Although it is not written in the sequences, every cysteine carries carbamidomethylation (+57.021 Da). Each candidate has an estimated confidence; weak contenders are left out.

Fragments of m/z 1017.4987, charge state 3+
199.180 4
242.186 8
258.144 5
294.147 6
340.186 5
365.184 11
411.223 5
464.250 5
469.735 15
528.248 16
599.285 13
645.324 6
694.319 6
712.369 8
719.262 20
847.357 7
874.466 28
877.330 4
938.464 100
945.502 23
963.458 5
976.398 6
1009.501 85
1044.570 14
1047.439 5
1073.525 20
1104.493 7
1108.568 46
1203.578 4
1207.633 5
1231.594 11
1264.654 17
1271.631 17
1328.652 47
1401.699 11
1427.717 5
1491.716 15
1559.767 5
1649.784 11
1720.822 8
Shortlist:
1) LLKPDSSNW[+31.9898]SAVAGTYGYVAPELAYAM[+15.9949]K, probability 0.75
Fragment annotation: 938.464 y8; 1009.501 y9; 1328.652 y12; 1108.568 y10; 874.466 y8-CH4SO; 945.502 y9-CH4SO; 719.262 PDSSNW[+31.9898] internal; 1073.525 b9; 1264.654 y12-CH4SO; 1271.631 y11; 528.248 y4; 469.735 y8²⁺; 1491.716 y13; 1044.570 y10-CH4SO; 599.285 y5; 1231.594 b11; 365.184 y3; 1401.699 b13; 1649.784 y15; 242.186 LK internal; 712.369 y6; 1720.822 y16; 645.324 PELAYA internal; 294.147 y2; 464.250 y4-CH4SO; 1207.633 y11-CH4SO; 1559.767 b15; 1427.717 y13-CH4SO; 258.144 SAV internal; 340.186 PEL internal; 411.223 APEL internal; 199.180 a2

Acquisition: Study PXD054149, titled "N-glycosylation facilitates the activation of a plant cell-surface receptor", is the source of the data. Sample source (organism): Arabidopsis thaliana. Sample details: material: seedlings, MIK2-HA gel band; genotype: 35S::MIK2-HA overexpression; time: 2 weeks; medium: 1/2 MS plates; extract: anti-HA immunoprecipitation, in-gel trypsin digest. For digestion, trypsin was used. MS/MS on Orbitrap Fusion Lumos, fragmentation by HCD.